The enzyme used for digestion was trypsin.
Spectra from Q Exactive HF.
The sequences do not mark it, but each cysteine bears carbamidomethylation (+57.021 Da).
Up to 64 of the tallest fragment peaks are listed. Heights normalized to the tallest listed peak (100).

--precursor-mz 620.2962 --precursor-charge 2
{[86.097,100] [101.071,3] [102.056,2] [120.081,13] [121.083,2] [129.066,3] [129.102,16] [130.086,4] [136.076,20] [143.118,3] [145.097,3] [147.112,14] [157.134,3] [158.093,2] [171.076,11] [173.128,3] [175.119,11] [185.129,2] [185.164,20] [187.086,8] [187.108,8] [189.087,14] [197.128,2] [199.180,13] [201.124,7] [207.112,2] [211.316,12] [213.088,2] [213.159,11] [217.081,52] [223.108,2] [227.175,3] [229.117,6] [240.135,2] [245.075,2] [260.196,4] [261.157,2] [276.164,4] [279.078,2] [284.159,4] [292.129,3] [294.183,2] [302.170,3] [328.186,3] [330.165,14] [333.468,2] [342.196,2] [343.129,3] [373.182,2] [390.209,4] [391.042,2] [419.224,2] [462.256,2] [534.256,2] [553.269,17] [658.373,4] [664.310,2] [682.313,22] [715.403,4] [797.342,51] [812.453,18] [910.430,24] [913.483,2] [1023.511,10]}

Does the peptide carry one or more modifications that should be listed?
None to report.

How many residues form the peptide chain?
It has 10 residues.

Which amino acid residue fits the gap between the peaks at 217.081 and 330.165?
They sit 113.084 apart, and that matches leucine or isoleucine (L/I) (residue mass 113.084).

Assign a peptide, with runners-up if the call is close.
{"TDLLDEYNTR": "firm"}

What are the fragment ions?
86.097 (Imm-L/I); 102.056 (Imm-E); 136.076 (Imm-Y); 158.093 (y1-NH3); 175.119 (y1); 189.087 (a2); 199.180 (int(LL-CO)); 201.124 (int(DL-CO)); 217.081 (b2); 227.175 (int(LL)); 229.117 (int(DL)); 245.075 (int(DE)); 276.164 (y2); 302.170 (a3); 330.165 (b3); 373.182 (y3-NH3); 390.209 (y3); 553.269 (y4); 664.310 (y5-H2O); 682.313 (y5); 797.342 (y6); 910.430 (y7); 1023.511 (y8)
Likely also present: VLDTPGPVSDLK (2+, m/z 620.84): 147.112 (y1); 213.159 (b2); 260.196 (y2); 328.186 (b3); 462.256 (y4); 658.373 (y6); 715.403 (y7); 812.453 (y8)